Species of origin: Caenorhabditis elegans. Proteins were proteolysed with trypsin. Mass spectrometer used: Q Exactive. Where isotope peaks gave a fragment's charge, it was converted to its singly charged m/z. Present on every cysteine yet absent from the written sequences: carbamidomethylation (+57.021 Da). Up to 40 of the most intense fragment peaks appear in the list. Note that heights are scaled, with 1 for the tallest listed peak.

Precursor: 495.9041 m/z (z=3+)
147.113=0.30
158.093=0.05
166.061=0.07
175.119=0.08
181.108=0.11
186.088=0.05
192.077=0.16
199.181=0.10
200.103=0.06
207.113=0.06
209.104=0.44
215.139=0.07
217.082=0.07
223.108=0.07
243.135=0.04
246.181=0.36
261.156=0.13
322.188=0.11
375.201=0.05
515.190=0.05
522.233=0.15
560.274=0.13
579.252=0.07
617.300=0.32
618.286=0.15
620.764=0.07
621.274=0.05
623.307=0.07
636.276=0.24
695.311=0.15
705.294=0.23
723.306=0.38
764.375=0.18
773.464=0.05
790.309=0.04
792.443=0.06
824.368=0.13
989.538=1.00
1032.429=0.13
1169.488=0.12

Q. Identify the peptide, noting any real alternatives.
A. AHLESSTHFDDVK, probability 99%

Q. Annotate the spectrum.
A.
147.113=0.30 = y1
158.093=0.05 = ?
166.061=0.07 = ?
175.119=0.08 = ?
181.108=0.11 = y3²⁺
186.088=0.05 = ?
192.077=0.16 = ?
199.181=0.10 = ?
200.103=0.06 = ?
207.113=0.06 = ?
209.104=0.44 = b2
215.139=0.07 = ?
217.082=0.07 = ?
223.108=0.07 = ?
243.135=0.04 = ?
246.181=0.36 = y2
261.156=0.13 = ?
322.188=0.11 = b3
375.201=0.05 = ?
515.190=0.05 = int(HFDD)
522.233=0.15 = ?
560.274=0.13 = ?
579.252=0.07 = ?
617.300=0.32 = ?
618.286=0.15 = ?
620.764=0.07 = b11²⁺
621.274=0.05 = ?
623.307=0.07 = y5
636.276=0.24 = ?
695.311=0.15 = ?
705.294=0.23 = ?
723.306=0.38 = ?
764.375=0.18 = ?
773.464=0.05 = ?
790.309=0.04 = ?
792.443=0.06 = ?
824.368=0.13 = ?
989.538=1.00 = ?
1032.429=0.13 = ?
1169.488=0.12 = ?

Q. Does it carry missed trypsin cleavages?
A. None.

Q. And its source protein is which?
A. 4Fe-4S ferredoxin-type domain-containing protein (cid-1, Q09409), residues 289 to 301.